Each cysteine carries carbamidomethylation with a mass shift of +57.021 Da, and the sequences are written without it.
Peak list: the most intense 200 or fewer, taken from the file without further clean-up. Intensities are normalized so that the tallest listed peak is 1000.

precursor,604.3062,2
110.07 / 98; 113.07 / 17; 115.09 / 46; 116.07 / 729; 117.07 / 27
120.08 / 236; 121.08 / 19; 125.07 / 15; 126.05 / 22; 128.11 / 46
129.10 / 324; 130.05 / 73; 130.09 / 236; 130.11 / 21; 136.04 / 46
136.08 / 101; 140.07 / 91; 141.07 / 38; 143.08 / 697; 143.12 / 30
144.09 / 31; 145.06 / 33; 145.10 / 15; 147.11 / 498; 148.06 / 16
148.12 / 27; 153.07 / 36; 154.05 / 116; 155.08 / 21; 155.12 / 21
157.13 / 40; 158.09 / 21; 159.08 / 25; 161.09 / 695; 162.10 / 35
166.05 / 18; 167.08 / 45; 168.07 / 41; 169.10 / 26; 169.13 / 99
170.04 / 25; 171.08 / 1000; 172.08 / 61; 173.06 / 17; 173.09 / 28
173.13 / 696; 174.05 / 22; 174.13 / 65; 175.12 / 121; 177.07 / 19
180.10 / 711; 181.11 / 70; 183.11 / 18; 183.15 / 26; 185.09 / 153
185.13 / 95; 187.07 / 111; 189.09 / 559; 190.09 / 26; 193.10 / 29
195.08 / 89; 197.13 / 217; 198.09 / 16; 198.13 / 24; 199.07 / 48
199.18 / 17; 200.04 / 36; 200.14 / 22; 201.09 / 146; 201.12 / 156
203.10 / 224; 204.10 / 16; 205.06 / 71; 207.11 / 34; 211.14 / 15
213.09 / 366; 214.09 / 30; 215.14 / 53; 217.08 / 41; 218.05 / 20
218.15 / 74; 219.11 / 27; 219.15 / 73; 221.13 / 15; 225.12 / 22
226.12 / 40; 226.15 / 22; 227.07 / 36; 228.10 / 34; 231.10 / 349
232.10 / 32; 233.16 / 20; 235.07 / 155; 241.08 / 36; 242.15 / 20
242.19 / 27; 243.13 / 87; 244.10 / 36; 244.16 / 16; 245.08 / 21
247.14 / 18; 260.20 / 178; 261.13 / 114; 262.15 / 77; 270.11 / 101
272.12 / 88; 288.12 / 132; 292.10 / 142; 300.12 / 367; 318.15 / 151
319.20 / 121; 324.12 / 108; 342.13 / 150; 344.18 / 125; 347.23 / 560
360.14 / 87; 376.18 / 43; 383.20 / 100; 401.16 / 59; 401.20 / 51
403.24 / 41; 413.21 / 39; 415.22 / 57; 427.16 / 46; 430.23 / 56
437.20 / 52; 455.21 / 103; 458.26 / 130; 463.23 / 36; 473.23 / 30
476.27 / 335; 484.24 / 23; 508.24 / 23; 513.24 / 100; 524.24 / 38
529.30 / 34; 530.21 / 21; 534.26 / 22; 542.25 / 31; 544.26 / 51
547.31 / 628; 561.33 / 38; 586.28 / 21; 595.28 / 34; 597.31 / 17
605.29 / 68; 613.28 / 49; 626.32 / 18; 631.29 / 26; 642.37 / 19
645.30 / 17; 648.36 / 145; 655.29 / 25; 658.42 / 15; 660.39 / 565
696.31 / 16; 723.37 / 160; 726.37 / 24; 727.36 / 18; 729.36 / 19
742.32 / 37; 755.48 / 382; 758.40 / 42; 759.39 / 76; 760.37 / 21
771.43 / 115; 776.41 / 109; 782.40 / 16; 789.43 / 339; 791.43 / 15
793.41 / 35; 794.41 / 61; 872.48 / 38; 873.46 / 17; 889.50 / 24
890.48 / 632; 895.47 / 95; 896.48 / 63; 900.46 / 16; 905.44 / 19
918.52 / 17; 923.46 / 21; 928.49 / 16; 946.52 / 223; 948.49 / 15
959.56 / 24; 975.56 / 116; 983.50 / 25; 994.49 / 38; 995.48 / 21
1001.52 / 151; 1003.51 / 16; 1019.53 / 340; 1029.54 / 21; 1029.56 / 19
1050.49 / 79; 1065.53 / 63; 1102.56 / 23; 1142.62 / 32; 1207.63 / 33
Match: STETELAESLK (confidence 99%)
Backbone bonds with an ion: 9 of 10 | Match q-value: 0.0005 | Precursor neutral mass: 1206.598 Da
Ion assignments: y1-18 at 129.10, y1-17 at 130.09, y1-18 isotope at 130.11, y1 at 147.11, y1 isotope at 148.12, internal LA-28 at 157.13, a2 at 161.09, a2 isotope at 162.10, b2-18 at 171.08, b2-18 isotope at 172.08, internal SL-28 at 173.13, internal SL-28 isotope at 174.13, internal SL-18 at 183.11, internal LA at 185.13, b2 at 189.09, b2 isotope at 190.09, internal ES-18 at 199.07, internal AE at 201.09, internal SL at 201.12, internal TE-28 at 203.10, internal TE-28 isotope at 204.10, internal TE-18 at 213.09, internal TE-18 isotope at 214.09, internal EL-28 at 215.14, internal ES at 217.08, internal EL-18 at 225.12, internal TE at 231.10, internal TE isotope at 232.10, y2-18 at 242.19, internal EL at 243.13, y2 at 260.20, internal AES-18 at 270.11, internal AES at 288.12, b3-18 at 300.12, internal ETE-18 at 342.13, internal TEL at 344.18, y3 at 347.23, internal ETE at 360.14, internal LAES at 401.20, internal TELA at 415.22, y4-18 at 458.26, internal ETEL at 473.23, y4 at 476.27, y5-18 at 529.30, b5-18 at 530.21, y5 at 547.31, y6 at 660.39, y7-18 at 771.43, y7 at 789.43, y8-18 at 872.48, y8-17 at 873.46, y8 at 890.48, y9-18 at 1001.52, y9 at 1019.53, y10-18 at 1102.56

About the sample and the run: The study covers Spodoptera frugiperda and Trichoplusia ni. Recorded for this sample: strain: Sf21; material: cells; extract: tryptic peptides, high pH reversed-phase prefractionated; method: MaxQuant Andromeda peak list, HCD FTMS. Proteins were proteolysed with trypsin. The peak lists were processed by MaxQuant, which moves fragments of known charge to their 1+ m/z.